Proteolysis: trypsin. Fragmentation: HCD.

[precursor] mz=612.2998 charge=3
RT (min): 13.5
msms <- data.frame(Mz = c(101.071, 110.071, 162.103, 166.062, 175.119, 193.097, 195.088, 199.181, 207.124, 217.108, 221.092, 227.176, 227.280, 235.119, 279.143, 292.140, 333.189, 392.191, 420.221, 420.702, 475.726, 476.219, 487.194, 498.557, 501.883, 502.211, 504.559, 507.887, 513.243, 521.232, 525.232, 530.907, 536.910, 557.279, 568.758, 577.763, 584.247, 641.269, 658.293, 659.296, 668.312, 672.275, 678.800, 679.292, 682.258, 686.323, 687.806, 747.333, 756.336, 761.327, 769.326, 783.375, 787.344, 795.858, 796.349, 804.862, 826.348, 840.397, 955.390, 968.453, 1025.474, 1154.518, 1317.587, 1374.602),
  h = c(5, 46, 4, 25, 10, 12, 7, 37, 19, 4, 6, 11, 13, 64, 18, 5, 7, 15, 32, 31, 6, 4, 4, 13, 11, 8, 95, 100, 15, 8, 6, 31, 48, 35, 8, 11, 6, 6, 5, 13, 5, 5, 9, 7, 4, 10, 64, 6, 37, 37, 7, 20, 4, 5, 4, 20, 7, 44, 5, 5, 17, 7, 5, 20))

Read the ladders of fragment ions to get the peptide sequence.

The precursor appears at m/z 612.2998 with charge 3+; its neutral mass is 1833.878 Da.

y fragments, read from the C-terminus, starting with one water and one proton (19.018):
y1 175.119: +156.101 = R
y3 333.189: +158.070 = a gap, perhaps A + S, or G + T
y4 420.221: +87.032 = S
y5 557.279: +137.058 = H
y6 686.323: +129.044 = E
y7 783.375: +97.052 = P
y8 840.397: +57.022 = G
y9 968.453: +128.056 = Q
y10 1025.474: +57.021 = G
y11 1154.518: +129.044 = E
y12 1317.587: +163.069 = Y
y13 1374.602: +57.015 = G
MH+ minus the last y ion: 460.28 = a gap, not read here

Partial sequence: [460.28 Da]GYEGQGPEHS[158.070 Da]R.

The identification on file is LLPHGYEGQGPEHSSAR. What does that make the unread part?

The gap of 460.28 is LLPH, calculated 460.280.
The gap of 158.070 is SA, calculated 158.069.
Its calculated mass is 1833.876 Da, and the precursor gives 1833.878.

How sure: confident, 99%
Peak identities: 175.12 (y1) | 333.19 (y3) | 420.22 (y4) | 557.28 (y5) | 279.14 (y5^2+) | 686.32 (y6) | 783.38 (y7) | 392.19 (y7^2+) | 840.40 (y8) | 420.70 (y8^2+) | 968.45 (y9) | 1025.47 (y10) | 513.24 (y10^2+) | 1154.52 (y11) | 577.76 (y11^2+) | 1317.59 (y12) | 659.30 (y12^2+) | 1374.60 (y13) | 687.81 (y13^2+) | 756.34 (y14^2+) | 504.56 (y14^3+) | 804.86 (y15^2+) | 536.91 (y15^3+) | 227.18 (b2) | 668.31 (y6-H2O) | 475.73 (y9-H2O^2+) | 476.22 (y9-NH3^2+) | 568.76 (y11-H2O^2+) | 678.80 (y13-H2O^2+) | 679.29 (y13-NH3^2+) | 747.33 (y14-H2O^2+) | 795.86 (y15-H2O^2+) | 796.35 (y15-NH3^2+) | 199.18 (a2) | 193.10 (GY-CO internal) | 195.09 (HG internal) | 207.12 (PH-CO internal) | 221.09 (GY internal) | 235.12 (PH internal) | 292.14 (PHG internal) | 487.19 (HGYE internal) | 584.25 (PHGYE internal) | 641.27 (PHGYEG internal) | 101.07 (Q immonium) | 110.07 (H immonium)